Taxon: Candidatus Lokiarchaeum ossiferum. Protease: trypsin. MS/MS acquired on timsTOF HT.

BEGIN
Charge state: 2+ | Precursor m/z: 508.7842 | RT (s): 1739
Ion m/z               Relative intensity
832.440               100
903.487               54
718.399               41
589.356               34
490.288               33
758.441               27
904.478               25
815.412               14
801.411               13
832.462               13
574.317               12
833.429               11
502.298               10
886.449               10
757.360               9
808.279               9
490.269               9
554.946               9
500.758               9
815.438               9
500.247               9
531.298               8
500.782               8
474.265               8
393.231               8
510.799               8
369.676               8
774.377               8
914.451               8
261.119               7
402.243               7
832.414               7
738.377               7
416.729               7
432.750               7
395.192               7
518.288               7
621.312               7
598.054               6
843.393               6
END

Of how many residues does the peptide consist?
Number of residues: 9.

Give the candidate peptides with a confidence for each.
LANEVTELK, probability 0.99

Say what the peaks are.
y7++ at 416.729; y4 at 490.288; y5 at 589.356; y6 at 718.399; y7-NH3 at 815.412; y7 at 832.440; y8-NH3 at 886.449; y8 at 903.487

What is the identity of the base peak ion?
Identity of m/z 832.440: y7 - the last 7 residues (NEVTELK), charge 1+.

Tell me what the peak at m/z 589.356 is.
At m/z 589.356: y5, corresponding to the last 5 residues (VTELK), charge 1+.